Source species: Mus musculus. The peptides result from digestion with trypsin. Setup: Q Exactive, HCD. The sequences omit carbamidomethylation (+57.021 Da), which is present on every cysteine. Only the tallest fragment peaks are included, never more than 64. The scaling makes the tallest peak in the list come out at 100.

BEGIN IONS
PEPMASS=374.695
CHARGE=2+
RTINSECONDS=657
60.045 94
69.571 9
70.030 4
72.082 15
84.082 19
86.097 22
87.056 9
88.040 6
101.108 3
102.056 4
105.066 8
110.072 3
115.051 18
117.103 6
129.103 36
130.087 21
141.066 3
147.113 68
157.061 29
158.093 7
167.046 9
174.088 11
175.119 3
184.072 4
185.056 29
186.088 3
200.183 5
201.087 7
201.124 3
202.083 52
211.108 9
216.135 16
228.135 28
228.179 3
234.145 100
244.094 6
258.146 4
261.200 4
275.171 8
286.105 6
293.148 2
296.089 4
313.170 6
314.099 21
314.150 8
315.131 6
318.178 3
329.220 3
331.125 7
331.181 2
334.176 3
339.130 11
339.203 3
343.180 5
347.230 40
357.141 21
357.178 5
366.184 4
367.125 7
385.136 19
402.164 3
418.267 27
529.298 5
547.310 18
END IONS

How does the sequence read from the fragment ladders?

Precursor m/z = 374.695, charge = 2+, neutral mass = 747.375 Da.

y ladder, read from the C-terminal end, beginning with water plus a proton (19.018):
y1 147.113: +128.095 = K
y2 234.145: +87.032 = S
y3 347.230: +113.085 = L/I
y4 418.267: +71.037 = A
y5 547.310: +129.043 = E
Beyond the last y ion, up to the whole peptide (MH+): 201.07 = maybe N + S; order not shown

Start at 1.007 (a proton) and follow the b series from the N-terminus:
b2 202.083: +201.076 = maybe N + S; order not shown
b3 331.125: +129.042 = E
b4 402.164: +71.039 = A
Delta (MH+ - H2O - last b): 328.21 = a gap, left open

What the steps support is <gap 201.076>EALSK; they leave the rest open. Any L could be I.

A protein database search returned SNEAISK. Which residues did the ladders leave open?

201.076: SN, 201.075 by calculation
The peptide's calculated mass is 747.376 Da.

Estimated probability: 0.99
Matched peaks: 234.15 = y2; 60.05 = a1; 147.11 = y1; 202.08 = b2; 347.23 = y3; 129.10 = y1-H2O; 185.06 = b2-NH3; 418.27 = y4; 86.10 = imm(L/I); 130.09 = y1-NH3; 314.10 = b3-NH3; 84.08 = imm(K-NH3); 385.14 = b4-NH3; 547.31 = y5; 216.14 = y2-H2O; 174.09 = a2; 87.06 = imm(N); 331.13 = b3; 201.09 = internal EA; 315.13 = internal NEA; 244.09 = internal NE; 529.30 = y5-H2O; 184.07 = b2-H2O; 102.06 = imm(E); 366.18 = prec-NH3^2+; 402.16 = b4; 101.11 = imm(K); 201.12 = y4-NH3^2+; 329.22 = y3-H2O; 331.18 = y6^2+